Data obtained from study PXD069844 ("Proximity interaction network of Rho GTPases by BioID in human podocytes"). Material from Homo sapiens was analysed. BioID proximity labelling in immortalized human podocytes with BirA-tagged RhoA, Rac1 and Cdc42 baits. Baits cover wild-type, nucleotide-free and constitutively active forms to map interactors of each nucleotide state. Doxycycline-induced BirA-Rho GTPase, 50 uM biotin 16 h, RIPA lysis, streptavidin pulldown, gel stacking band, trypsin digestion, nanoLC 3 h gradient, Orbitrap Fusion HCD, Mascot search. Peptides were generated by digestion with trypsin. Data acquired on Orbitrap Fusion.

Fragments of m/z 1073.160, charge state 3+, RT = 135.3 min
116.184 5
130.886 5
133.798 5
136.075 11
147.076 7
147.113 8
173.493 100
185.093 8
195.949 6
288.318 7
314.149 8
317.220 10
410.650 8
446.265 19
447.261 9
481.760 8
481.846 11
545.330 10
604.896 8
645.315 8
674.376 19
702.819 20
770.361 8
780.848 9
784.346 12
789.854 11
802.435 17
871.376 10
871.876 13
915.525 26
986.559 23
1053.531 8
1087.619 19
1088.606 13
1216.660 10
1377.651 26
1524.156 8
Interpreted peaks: 136.075 Y immonium; 147.076 a2; 147.113 y1; 185.093 internal SP; 317.220 y3; 446.265 y4; 545.330 y5; 674.376 y6; 780.848 b15-H2O 2+; 789.854 b15 2+; 802.435 y7; 871.376 b16 2+; 871.876 b16 2+ isotope; 915.525 y8; 986.559 y9; 1087.619 y10; 1216.660 y11; 1377.651 y12
Match: SSPSFSSLHYQDAGNYVC(cm)ETALQEVEGLK
Conf.: fairly confident
Modifications: carboxymethylation on C18 | Molecular formula: C139H209N35O51S | Theoretical neutral mass: 3216.4557 Da | Intensity explained: 50% | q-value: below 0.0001 | Protein match: CD166 antigen (ALCAM, Q13740) | Position in protein: 375-403 | Species: Homo sapiens